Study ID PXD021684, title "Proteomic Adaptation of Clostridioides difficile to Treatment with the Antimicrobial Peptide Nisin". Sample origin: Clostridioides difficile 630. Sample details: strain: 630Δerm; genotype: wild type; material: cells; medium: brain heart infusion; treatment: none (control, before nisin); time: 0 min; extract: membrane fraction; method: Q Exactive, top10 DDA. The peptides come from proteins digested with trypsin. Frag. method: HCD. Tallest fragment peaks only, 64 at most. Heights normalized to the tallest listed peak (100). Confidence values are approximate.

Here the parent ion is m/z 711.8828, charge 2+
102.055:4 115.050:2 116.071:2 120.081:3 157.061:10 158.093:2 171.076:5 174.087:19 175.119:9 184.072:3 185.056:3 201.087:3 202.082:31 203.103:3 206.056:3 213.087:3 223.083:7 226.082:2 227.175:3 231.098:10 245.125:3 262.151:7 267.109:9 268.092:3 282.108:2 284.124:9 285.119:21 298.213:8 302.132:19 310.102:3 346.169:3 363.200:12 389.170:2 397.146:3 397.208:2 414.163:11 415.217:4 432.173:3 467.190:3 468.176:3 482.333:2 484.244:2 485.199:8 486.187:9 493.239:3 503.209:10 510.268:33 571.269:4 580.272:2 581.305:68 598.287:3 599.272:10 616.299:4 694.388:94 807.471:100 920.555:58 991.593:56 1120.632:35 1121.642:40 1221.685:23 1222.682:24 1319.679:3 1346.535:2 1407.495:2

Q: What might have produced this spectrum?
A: NSTEALLLAFTSR [99%]

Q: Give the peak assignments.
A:
807.471  y7
694.388  y6
581.305  y5
920.555  y8
991.593  y9
1121.642  y10 iso1
1120.632  y10
510.268  y4
202.082  b2
1222.682  y11 iso1
1221.685  y11
285.119  b3-18
302.132  internal TEA
174.087  a2
363.200  y3
414.163  b4-18
503.209  b5
231.098  internal TE
599.272  b6-17
486.187  b5-17
175.119  y1
284.124  internal TEA-18
485.199  b5-18
298.213  internal ALL
262.151  y2
616.299  b6
102.055  imm(E)
415.217  internal TEAL
213.087  internal TE-18
203.103  internal TE-28
185.056  b2-17
184.072  b2-18
598.287  b6-18
227.175  internal LL
245.125  y2-17
120.081  imm(F)
432.173  b4
493.239  y4-17
346.169  y3-17
201.087  internal EA
158.093  y1-17
389.170  internal STEA